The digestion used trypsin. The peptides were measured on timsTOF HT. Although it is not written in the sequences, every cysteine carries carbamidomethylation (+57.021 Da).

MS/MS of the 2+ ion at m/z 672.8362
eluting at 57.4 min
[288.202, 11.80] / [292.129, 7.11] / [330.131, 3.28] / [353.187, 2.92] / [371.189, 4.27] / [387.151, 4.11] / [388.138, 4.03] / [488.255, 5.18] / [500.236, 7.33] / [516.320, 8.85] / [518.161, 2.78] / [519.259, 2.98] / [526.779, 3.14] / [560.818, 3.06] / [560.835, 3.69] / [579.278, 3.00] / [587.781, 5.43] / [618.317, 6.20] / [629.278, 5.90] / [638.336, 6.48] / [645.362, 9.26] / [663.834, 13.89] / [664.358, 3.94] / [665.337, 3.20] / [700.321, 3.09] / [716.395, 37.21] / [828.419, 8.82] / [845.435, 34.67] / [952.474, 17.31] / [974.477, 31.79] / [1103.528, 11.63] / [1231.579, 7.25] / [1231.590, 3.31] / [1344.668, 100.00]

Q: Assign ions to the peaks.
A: y2 at 288.202; internal AEE at 330.131; b4-18 at 353.187; b4 at 371.189; internal GAEE at 387.151; internal EEE at 388.138; b5 at 500.236; y4 at 516.320; y10-17(2+) at 579.278; y10(2+) at 587.781; b6 at 629.278; y5 at 645.362; p-18(2+) at 663.834; b7 at 700.321; y6 at 716.395; y7-17 at 828.419; y7 at 845.435; y8 at 974.477; y9 at 1103.528; y11 at 1231.579; p at 1344.668

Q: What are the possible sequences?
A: LGAEEEAEEVLR (prob. 99%)

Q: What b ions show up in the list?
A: b4, b5, b6 and b7.

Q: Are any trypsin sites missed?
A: Count: 0.

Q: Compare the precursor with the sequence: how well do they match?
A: The calculated value is m/z 672.8357, and the resulting error is +0.7 ppm.